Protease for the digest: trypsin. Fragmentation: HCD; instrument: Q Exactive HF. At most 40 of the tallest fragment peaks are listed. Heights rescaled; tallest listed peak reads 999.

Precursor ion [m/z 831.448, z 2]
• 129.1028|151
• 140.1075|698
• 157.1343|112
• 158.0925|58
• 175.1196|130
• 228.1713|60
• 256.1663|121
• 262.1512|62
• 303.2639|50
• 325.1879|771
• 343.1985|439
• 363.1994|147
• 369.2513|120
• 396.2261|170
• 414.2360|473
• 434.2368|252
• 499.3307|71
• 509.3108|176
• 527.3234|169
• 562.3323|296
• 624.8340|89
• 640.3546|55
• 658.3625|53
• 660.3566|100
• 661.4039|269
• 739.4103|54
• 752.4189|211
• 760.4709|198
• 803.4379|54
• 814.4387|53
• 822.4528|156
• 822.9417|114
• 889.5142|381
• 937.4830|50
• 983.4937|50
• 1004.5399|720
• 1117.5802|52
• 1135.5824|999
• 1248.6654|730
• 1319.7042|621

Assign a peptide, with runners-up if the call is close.
GTK[+56.0262]ALMDEVVKATSR - 90%

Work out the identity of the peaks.
158.0925 (y(1)-NH3) | 175.1196 (y(1)) | 228.1713 (int VK) | 256.1663 (int K[+56.0262]A) | 262.1512 (y(2)) | 325.1879 (b(3)-H2O) | 343.1985 (b(3)) | 363.1994 (y(3)) | 369.2513 (int K[+56.0262]AL) | 396.2261 (b(4)-H2O) | 414.2360 (b(4)) | 434.2368 (y(4)) | 509.3108 (b(5)-H2O) | 527.3234 (b(5)) | 562.3323 (y(5)) | 624.8340 (y(11)++) | 640.3546 (b(6)-H2O) | 658.3625 (b(6)) | 660.3566 (y(12)++) | 661.4039 (y(6)) | 752.4189 (y(13)++) | 760.4709 (y(7)) | 822.4528 (parent-H2O++) | 822.9417 (parent-NH3++) | 889.5142 (y(8)) | 983.4937 (b(9)-H2O) | 1004.5399 (y(9)) | 1117.5802 (y(10)-H2O) | 1135.5824 (y(10)) | 1248.6654 (y(11)) | 1319.7042 (y(12))

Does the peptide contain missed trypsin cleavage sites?
n = 1; after K11.

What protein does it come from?
Phosphoglycerate kinase 1 (PGK1, P00558), residues 351 to 365.